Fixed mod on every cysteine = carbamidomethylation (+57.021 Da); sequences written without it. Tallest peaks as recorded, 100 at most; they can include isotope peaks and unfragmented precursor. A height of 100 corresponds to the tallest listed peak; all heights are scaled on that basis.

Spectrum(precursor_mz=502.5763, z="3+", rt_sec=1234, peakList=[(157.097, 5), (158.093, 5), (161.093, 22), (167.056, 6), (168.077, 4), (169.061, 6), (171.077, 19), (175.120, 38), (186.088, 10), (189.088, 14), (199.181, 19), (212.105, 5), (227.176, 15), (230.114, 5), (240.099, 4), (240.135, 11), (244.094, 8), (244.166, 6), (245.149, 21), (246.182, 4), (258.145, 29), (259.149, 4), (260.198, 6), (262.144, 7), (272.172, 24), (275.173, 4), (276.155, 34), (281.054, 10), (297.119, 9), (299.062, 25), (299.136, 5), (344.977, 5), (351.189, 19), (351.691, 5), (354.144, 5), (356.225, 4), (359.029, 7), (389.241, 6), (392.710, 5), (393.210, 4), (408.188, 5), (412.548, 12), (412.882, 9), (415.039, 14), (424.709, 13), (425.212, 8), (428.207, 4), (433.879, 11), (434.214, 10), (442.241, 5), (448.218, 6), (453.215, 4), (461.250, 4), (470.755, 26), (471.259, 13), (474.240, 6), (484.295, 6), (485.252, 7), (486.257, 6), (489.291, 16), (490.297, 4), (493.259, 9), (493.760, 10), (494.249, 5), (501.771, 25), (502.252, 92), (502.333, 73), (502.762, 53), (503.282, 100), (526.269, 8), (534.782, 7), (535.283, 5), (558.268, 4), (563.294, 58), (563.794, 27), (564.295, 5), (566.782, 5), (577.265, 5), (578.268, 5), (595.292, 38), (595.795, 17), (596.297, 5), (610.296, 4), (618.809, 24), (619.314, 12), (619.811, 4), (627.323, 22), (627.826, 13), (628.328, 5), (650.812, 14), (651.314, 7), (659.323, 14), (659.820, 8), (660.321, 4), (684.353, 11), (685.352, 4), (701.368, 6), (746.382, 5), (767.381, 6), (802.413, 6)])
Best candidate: STQGQGVM[Oxidation]PDGTRR
Chance of being right: 99%
Elemental formula: C58H100N22O23S | Calculated mass: 1504.7052 Da | Precursor error: +1.2 ppm | Cleavages seen: 8 of 13 | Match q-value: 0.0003
Ion assignments: 563.294 is y11-CH4SO++; 175.120 is y1+; 595.292 is y11++; 563.794 is y11-CH4SO++ 13C; 161.093 is a2+; 627.323 is y12-CH4SO++; 245.149 is y4++; 171.077 is b2-H2O+; 351.189 is y6++; 595.795 is y11++ 13C; 489.291 is y4+; 650.812 is y12-NH3++; 659.323 is y12++; 189.088 is b2+; 424.709 is y7++; 627.826 is y12-CH4SO++ 13C; 659.820 is y12++ 13C; 425.212 is y7++ 13C; 651.314 is y12-NH3++ 13C; 534.782 is y10-CH4SO++; 701.368 is y6+; 474.240 is y8++; 596.297 is y11++ 13C2; 351.691 is y6++ 13C; 566.782 is y10++; 158.093 is y1-NH3+; 299.136 is b3-H2O+; 564.295 is y11-CH4SO++ 13C2; 628.328 is y12-CH4SO++ 13C2; 392.710 is y7-CH4SO++; 442.241 is y8-CH4SO++; 535.283 is y10-CH4SO++ 13C; 490.297 is y4+ 13C; 660.321 is y12++ 13C2; 393.210 is y7-CH4SO++ 13C; 558.268 is y10-NH3++

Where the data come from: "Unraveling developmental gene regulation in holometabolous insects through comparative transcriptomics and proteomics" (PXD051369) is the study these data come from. Source species: Bombyx mori. Recorded for this sample: material: whole animal; time: pupa, day 3 post-pupation; stage: pupa. Enzyme: trypsin. Spectra were recorded on Orbitrap Exploris 480 using HCD fragmentation.